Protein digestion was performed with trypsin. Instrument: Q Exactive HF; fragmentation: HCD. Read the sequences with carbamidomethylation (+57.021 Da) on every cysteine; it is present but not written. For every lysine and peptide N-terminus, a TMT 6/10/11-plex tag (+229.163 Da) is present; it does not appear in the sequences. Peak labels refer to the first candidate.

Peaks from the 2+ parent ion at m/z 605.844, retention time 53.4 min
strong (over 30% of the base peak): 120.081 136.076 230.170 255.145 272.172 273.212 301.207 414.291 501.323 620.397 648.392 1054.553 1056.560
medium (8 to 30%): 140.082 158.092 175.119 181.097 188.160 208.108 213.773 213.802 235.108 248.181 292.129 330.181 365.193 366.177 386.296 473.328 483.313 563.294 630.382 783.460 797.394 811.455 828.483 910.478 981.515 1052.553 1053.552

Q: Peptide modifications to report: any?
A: None.

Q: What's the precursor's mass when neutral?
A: 1209.673 Da, obtained as 2 × (m/z − 1.00728).

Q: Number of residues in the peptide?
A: Residues: 8.

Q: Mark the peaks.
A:
- y1 +R, 175.119
- y2 +P, 272.172
- y4 +YQ, 563.294
- y6 +SF, 797.394
- y7 +L, 910.478
- b1 +A, 301.207
- b2 +L, 414.291
- b3 +S, 501.323
- b4 +F, 648.392
- b5 +Y, 811.455
- y1-NH3, 158.092
- y2-NH3, 255.145
- b3-H2O, 483.313
- b4-H2O, 630.382
- a1, 273.212
- a2, 386.296
- a3, 473.328
- a4, 620.397
- a5, 783.460
- int SF, 235.108
- int YQ, 292.129
- imm(F), 120.081
- imm(Y), 136.076
- cleaved tag, 230.170

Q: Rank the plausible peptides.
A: ALSFYQPR
Conf.: 99%

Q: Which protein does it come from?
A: Pregnancy zone protein (Pzp, Q61838), residues 1206 to 1213.

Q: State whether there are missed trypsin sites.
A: There are none.

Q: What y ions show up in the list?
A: y1, y2, y4, y6 and y7.

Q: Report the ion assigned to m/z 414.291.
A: It is b2 at m/z 414.291: the first 2 residues (AL), charge 1+.